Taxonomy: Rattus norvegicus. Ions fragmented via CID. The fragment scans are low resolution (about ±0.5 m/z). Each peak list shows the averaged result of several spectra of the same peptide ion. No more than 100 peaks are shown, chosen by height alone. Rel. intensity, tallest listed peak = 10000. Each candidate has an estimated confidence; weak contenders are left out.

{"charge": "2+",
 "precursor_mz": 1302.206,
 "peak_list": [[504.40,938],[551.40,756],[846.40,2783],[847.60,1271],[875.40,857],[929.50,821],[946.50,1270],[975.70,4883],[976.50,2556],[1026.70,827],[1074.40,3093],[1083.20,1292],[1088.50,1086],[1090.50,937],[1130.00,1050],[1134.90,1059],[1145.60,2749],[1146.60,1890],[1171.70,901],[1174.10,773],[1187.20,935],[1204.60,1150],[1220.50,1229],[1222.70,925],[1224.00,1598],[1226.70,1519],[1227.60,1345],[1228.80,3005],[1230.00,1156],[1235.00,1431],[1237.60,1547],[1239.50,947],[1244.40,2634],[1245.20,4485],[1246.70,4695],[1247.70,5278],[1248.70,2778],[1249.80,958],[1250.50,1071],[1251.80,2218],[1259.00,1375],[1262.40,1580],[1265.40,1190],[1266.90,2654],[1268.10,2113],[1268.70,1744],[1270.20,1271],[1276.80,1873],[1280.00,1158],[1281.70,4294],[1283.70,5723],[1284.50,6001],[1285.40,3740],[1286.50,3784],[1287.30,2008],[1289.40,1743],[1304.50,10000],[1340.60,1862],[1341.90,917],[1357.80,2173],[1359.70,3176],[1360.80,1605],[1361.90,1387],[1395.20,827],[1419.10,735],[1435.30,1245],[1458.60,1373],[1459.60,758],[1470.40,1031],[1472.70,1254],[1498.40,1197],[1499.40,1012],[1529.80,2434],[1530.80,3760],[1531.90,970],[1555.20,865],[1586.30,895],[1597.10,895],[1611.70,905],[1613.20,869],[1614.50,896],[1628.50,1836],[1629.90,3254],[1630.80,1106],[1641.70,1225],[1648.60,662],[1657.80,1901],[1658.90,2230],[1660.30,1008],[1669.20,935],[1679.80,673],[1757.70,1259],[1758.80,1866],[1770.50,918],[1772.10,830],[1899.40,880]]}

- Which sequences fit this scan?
  - YATQLQQIQGLITGLETQLSELR | 99%

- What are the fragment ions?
  504.40 y4, 846.40 y7, 975.70 y8, 1088.50 y9, 1145.60 y10, 1246.70 y11, 1359.70 y12, 1472.70 y13, 1529.80 y14, 1657.80 y15, 946.50 b8, 1074.40 b9, 1357.80 b12, 1458.60 b13, 929.50 b8-NH3, 1226.70 b11-H2O, 1340.60 b12-NH3, 847.60 y7 isotope, 1146.60 y10 isotope, 1360.80 y12 isotope, 1459.60 b13 isotope, 1658.90 y15 isotope

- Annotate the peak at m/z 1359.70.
  The ion at m/z 1359.70 is y12, corresponding to the last 12 residues (ITGLETQLSELR), charge 1+.

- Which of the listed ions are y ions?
  y4, y7, y8, y9, y10, y11, y12, y13, y14 and y15.

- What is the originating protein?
  Keratin, type I cytoskeletal 15 (Krt15, Q6IFV3), residues 346 to 368.

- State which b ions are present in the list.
  b8, b9, b12 and b13.